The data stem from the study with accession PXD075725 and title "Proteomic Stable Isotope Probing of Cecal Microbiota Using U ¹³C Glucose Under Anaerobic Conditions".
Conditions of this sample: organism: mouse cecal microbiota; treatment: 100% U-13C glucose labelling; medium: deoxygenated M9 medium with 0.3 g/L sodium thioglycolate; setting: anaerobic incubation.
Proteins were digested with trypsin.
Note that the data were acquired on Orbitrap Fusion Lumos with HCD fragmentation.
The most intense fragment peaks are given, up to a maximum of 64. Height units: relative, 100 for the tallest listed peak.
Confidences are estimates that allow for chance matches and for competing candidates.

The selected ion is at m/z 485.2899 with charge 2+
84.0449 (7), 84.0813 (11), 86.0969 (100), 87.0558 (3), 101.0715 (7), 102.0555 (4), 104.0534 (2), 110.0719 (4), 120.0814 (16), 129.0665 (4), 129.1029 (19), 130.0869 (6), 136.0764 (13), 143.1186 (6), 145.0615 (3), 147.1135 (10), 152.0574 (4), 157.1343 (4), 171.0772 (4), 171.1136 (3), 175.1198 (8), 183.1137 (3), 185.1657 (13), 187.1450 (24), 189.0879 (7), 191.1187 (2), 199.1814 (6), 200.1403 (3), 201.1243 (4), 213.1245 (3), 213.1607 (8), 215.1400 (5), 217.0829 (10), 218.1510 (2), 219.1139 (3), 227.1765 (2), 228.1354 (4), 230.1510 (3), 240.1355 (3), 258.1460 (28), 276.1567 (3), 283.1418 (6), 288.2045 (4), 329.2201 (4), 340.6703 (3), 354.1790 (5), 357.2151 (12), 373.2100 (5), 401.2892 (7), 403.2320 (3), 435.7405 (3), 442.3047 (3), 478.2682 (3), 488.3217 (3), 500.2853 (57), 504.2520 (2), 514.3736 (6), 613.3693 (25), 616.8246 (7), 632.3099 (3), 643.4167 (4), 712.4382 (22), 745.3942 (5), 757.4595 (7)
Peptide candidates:
- SGIVLPGQAK: 99%
PTMs: none
Molecular formula: C43H76N12O13
Theoretical neutral mass: 968.5655 Da
Matched intensity: 65%
Cleavages seen: 7 of 9
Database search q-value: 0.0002
Precursor neutral mass: 968.565 Da
Assigned peaks:
84.0449 7 imm Q-NH3
84.0813 11 imm K-NH3
86.0969 100 imm L/I
87.0558 3 ?
101.0715 7 imm Q
102.0555 4 ?
104.0534 2 ?
110.0719 4 ?
120.0814 16 ?
129.0665 4 ?
129.1029 19 y1-H2O
130.0869 6 y1-NH3
136.0764 13 ?
143.1186 6 internal GI-CO
145.0615 3 b2
147.1135 10 y1
152.0574 4 ?
157.1343 4 ?
171.0772 4 ?
171.1136 3 internal GI
175.1198 8 ?
183.1137 3 ?
185.1657 13 internal IV-CO
187.1450 24 ?
189.0879 7 ?
191.1187 2 ?
199.1814 6 ?
200.1403 3 y2-H2O
201.1243 4 y2-NH3
213.1245 3 ?
213.1607 8 internal IV
215.1400 5 ?
217.0829 10 ?
218.1510 2 y2
219.1139 3 ?
227.1765 2 ?
228.1354 4 ?
230.1510 3 a3
240.1355 3 b3-H2O
258.1460 28 b3
276.1567 3 ?
283.1418 6 internal PGQ
288.2045 4 ?
329.2201 4 a4
340.6703 3 ?
354.1790 5 internal PGQA
357.2151 12 b4
373.2100 5 ?
401.2892 7 ?
403.2320 3 y4
435.7405 3 ?
442.3047 3 ?
478.2682 3 ?
488.3217 3 ?
500.2853 57 y5
504.2520 2 ?
514.3736 6 ?
613.3693 25 y6
616.8246 7 ?
632.3099 3 ?
643.4167 4 ?
712.4382 22 y7
745.3942 5 ?
757.4595 7 ?